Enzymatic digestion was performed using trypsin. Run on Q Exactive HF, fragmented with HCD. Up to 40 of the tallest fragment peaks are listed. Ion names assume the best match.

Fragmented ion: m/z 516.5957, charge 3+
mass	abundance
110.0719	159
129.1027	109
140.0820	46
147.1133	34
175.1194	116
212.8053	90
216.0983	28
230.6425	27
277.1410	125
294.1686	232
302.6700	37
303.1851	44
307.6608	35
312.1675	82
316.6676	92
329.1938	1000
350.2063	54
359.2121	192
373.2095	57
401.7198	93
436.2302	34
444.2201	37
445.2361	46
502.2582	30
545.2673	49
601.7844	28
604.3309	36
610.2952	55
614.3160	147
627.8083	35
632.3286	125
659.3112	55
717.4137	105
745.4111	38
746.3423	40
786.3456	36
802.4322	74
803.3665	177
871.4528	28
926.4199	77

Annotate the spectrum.
329.1938 = y3; 294.1686 = b2; 803.3665 = y8; 110.0719 = immonium H; 614.3160 = b6-H2O; 632.3286 = b6; 277.1410 = b2-NH3; 175.1194 = y1; 717.4137 = a7; 401.7198 = b8²⁺; 316.6676 = b6²⁺; 312.1675 = y3-NH3; 802.4322 = b8; 373.2095 = b7²⁺; 659.3112 = y6; 610.2952 = b12²⁺; 545.2673 = y5; 445.2361 = b9²⁺; 746.3423 = y7; 745.4111 = b7; 444.2201 = y4; 604.3309 = a6; 786.3456 = y8-NH3; 627.8083 = y13²⁺; 307.6608 = b6-H2O²⁺; 436.2302 = b9-H2O²⁺; 502.2582 = b10²⁺; 216.0983 = int NT; 871.4528 = b9-H2O; 601.7844 = b12-NH3²⁺

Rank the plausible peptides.
HRPPGSIGSNTDPGR, probability 99%